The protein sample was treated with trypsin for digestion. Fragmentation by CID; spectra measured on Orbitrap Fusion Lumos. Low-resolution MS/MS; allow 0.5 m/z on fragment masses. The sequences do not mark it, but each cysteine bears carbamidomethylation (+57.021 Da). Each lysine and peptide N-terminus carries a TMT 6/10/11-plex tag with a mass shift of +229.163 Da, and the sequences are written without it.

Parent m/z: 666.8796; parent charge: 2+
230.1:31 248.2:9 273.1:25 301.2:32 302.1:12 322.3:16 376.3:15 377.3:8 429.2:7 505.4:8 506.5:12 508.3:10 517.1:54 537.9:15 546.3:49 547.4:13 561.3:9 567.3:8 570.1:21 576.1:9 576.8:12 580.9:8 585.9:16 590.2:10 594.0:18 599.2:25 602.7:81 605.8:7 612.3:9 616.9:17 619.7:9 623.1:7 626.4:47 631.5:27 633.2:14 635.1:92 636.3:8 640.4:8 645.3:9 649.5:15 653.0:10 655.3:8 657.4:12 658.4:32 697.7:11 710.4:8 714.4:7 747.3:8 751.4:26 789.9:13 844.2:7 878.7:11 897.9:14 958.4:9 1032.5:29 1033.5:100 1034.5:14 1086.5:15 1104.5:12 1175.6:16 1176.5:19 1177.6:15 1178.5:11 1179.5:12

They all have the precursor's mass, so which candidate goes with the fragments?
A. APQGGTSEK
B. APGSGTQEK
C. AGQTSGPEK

The answer is B. Ion types: b and y; matched: 6 for A, 8 for B and 6 for C.

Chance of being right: 95%
Assigned peaks:
y8++: 517.1
b1: 301.2
y8: 1032.5
b5: 599.2
a1: 273.1
y1: 376.3
y3: 633.2
y2: 505.4